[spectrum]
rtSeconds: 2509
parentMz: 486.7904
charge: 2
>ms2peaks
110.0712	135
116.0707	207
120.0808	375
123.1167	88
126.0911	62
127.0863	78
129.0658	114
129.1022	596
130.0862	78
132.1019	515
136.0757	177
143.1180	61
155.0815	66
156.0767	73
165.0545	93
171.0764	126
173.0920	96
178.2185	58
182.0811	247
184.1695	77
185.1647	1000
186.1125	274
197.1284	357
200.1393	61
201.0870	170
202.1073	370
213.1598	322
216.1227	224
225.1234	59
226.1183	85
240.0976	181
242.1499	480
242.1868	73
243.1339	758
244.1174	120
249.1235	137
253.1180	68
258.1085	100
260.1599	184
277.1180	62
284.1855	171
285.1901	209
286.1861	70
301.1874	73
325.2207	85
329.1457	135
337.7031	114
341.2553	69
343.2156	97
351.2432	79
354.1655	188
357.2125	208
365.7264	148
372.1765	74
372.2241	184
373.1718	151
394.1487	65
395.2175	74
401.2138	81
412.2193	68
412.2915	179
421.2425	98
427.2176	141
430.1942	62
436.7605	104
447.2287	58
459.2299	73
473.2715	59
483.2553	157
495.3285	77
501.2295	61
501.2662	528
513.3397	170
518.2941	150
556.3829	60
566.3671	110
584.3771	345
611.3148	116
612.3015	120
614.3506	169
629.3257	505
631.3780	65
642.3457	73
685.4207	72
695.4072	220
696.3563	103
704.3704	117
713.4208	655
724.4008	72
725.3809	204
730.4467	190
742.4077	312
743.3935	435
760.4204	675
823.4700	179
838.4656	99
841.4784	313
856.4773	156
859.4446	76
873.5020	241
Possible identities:
1. VLKATAEQI (prob. 99%)
Calculated mass: 971.5651 Da
Precursor mass error: +1.1 ppm
Intensity explained: 46%
Cleavages seen: 8 of 8
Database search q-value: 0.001
Species: Homo sapiens
Precursor neutral mass: 971.566 Da
Peak labels: 132.1019 y1 +I; 260.1599 y2 +Q; 760.4204 y7; 873.5020 y8 +L; 213.1598 b2 +VL; 341.2553 b3 +K; 412.2915 b4 +A; 513.3397 b5 +T; 584.3771 b6 +A; 713.4208 b7 +E; 357.2125 b7++; 841.4784 b8 +Q; 421.2425 b8++; 242.1499 y2-H2O; 243.1339 y2-NH3; 372.1765 y3-NH3; 742.4077 y7-H2O; 743.3935 y7-NH3; 856.4773 y8-NH3; 495.3285 b5-H2O; 566.3671 b6-H2O; 695.4072 b7-H2O; 823.4700 b8-H2O; 185.1647 a2; 556.3829 a6; 685.4207 a7; 301.1874 internal-KAT; 329.1457 internal-AEQ; 372.2241 internal-KATA; 373.1718 internal-ATAE; 430.1942 internal-TAEQ

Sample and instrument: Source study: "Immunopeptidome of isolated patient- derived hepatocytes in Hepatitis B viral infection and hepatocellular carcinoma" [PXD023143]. The sample was sourced from Homo sapiens. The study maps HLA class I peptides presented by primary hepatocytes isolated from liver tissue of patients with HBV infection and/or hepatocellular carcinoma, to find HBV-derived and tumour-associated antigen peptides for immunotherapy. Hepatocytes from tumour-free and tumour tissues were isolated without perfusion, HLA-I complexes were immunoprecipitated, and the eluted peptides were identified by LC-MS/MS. Enzyme: none (no digestion step). The measurements used Orbitrap Fusion Lumos as the mass spectrometer and HCD for fragmentation.